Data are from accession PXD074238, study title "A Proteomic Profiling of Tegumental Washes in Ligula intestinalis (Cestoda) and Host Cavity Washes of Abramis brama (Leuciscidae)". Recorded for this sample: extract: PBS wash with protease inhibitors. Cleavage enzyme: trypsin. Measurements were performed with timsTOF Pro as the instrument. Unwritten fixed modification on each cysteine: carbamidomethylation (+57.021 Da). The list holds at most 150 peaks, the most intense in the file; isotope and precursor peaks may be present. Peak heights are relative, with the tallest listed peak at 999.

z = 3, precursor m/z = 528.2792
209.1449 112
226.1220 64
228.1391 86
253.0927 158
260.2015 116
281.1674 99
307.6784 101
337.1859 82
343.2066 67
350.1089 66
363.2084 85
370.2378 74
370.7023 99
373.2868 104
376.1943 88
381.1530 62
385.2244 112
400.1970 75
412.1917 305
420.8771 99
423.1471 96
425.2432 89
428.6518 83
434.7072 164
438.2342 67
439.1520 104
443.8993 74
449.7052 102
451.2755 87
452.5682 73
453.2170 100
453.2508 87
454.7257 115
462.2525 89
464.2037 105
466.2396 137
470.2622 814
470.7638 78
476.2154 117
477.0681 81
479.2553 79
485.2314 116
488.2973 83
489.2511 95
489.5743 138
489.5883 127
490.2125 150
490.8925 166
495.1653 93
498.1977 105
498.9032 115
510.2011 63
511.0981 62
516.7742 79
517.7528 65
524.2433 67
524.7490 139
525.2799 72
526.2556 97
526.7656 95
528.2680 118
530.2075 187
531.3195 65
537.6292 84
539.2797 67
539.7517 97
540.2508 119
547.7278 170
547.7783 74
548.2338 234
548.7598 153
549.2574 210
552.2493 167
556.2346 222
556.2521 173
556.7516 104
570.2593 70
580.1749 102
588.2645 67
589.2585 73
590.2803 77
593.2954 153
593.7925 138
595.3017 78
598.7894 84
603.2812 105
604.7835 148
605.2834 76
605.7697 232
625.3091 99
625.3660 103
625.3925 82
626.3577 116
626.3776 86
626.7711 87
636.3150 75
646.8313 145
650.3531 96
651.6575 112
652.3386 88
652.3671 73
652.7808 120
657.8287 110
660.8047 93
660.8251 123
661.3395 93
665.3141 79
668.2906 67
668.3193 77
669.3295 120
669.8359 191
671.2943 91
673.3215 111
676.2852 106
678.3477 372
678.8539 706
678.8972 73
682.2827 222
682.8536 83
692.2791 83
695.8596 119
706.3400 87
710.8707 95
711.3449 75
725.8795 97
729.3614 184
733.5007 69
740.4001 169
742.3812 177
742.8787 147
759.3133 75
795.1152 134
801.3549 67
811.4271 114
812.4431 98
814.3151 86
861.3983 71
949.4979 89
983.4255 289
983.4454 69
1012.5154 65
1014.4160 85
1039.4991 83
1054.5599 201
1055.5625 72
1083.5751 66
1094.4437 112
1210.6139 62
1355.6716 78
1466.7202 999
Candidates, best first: {"VQGLMDKADHDLLK": 0.99}
Monoisotopic mass: 1581.8185 Da | Precursor mass error: -1.7 ppm | Share of listed intensity explained: 25% | Bond coverage: 10 of 13
Annotation:
mz,ion
260.2015,y2
373.2868,y3
625.3660,y5
740.4001,y6
370.7023,y6²⁺
811.4271,y7
470.2622,y8²⁺
1054.5599,y9
593.2954,y10²⁺
1355.6716,y12
678.3477,y12²⁺
452.5682,y12³⁺
742.3812,y13²⁺
605.7697,b11²⁺
669.8359,y12-NH3²⁺
1466.7202,y13-NH3
539.7517,b10-NH3²⁺
470.7638,y8²⁺ M+1
540.2508,b10-NH3²⁺ M+1
593.7925,y10²⁺ M+1
742.8787,y13²⁺ M+1
1055.5625,y9 M+1